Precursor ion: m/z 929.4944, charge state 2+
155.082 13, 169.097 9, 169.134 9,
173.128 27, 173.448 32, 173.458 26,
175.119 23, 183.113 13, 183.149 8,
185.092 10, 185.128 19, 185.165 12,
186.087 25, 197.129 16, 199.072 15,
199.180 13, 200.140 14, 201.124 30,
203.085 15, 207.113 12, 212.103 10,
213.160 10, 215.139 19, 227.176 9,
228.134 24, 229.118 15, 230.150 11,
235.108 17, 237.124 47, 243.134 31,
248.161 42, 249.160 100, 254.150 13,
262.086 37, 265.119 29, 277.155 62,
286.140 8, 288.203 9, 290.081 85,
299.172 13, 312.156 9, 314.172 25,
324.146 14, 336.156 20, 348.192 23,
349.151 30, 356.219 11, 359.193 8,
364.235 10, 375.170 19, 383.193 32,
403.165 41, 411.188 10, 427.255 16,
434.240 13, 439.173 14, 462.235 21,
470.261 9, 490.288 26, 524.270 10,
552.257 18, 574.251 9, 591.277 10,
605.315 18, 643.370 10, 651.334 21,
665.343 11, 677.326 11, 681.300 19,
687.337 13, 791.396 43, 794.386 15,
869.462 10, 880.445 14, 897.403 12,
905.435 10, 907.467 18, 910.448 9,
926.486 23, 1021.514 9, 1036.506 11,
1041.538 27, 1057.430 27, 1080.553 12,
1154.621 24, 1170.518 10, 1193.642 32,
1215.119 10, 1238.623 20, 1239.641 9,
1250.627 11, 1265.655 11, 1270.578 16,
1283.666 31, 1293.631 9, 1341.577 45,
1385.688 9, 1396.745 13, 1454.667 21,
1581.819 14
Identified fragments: 248.16 is y2 +TK; 490.29 is y4 +LE; 605.32 is y5 +D; 791.40 is y6 +W; 1041.54 is y8 +LH; 1154.62 is y9 +L; 1283.67 is y10 +E; 1396.75 is y11 +L; 1581.82 is y13 +AN; 277.16 is b2 +IY; 348.19 is b3 +A; 462.24 is b4 +N; 230.15 is y2-H2O; 359.19 is y3-H2O; 910.45 is y7-H2O; 1265.66 is y10-H2O; 687.34 is b6-NH3; 249.16 is a2; 434.24 is a4; 299.17 is int ANL; 349.15 is int YAN; 356.22 is int LEL; 364.24 is int LLH; 439.17 is int HWD; 470.26 is int NLEL; 552.26 is int LHWD
Possible sequences: {"IYANLELLHWDLETK": 0.99}
Modifications: none; Monoisotopic mass: 1856.9672 Da; Error: +3.8 ppm; Species: Fusobacterium nucleatum

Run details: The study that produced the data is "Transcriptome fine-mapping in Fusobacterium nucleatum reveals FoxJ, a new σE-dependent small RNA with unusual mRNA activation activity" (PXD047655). The sample was sourced from Fusobacterium nucleatum subsp. nucleatum ATCC 23726. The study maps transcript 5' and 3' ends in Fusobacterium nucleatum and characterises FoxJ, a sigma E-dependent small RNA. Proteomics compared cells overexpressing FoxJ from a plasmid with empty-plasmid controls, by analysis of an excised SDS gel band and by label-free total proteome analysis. Conditions of this sample: strain: ATCC 23726; material: cells; genome: NZ_CP028109.1. Digestion was done with trypsin. Instrument and fragmentation method: Orbitrap Fusion, HCD.